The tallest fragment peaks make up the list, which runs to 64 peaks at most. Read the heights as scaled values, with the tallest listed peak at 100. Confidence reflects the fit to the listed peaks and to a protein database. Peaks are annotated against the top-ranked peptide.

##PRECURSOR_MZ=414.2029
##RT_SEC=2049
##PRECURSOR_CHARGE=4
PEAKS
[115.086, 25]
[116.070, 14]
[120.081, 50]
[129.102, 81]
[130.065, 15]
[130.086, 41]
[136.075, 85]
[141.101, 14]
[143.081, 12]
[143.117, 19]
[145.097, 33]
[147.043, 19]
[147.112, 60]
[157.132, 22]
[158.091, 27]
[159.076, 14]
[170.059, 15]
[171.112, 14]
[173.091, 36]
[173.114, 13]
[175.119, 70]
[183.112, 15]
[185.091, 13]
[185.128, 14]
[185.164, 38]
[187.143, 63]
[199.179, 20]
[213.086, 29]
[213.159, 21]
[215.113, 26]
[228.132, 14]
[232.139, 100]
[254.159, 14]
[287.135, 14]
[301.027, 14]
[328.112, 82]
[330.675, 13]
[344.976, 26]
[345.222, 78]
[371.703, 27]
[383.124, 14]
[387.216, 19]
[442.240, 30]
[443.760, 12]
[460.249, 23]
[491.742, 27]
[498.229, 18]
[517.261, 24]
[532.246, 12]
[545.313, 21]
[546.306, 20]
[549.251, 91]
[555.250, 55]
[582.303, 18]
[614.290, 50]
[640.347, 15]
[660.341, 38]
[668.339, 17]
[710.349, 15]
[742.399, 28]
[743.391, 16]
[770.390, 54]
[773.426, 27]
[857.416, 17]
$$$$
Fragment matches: 175.119 (y1), 232.139 (y2), 345.222 (y3), 173.114 (y3++), 460.249 (y4), 546.306 (b4), 770.390 (b6), 491.742 (b8++), 549.251 (b9++), 158.091 (y1-NH3), 215.113 (y2-NH3), 442.240 (y4-H2O), 742.399 (a6), 328.112 (PDD internal), 120.081 (imm F)
Peptide: IRFESHPDDPDLGR
Reliability: 99%
Mods: none
Formula: C71H108N22O24
Monoisotopic mass: 1652.7907 Da
Precursor mass error: -4.9 ppm
Bond coverage: 8 of 13
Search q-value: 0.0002
Neutral mass: 1652.782 Da
Order taken from the database: I1-E4, S5-H6, P7-D8

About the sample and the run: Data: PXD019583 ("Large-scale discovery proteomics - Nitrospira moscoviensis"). Organism(s): Nitrospira moscoviensis. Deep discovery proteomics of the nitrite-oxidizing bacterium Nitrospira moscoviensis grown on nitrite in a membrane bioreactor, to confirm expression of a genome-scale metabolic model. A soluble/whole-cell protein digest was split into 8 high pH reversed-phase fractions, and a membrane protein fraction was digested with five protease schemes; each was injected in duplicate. Sample conditions: run type: fraction series; strain: M-1; genome: NZ_CP011801.1; material: cells; medium: NOB mineral salts medium with nitrite; setting: membrane bioreactor, steady state; extract: soluble protein fraction, high pH reversed-phase fractionated; fraction: high pH fraction 3. The proteins underwent trypsin digestion. MS instrument: Q Exactive.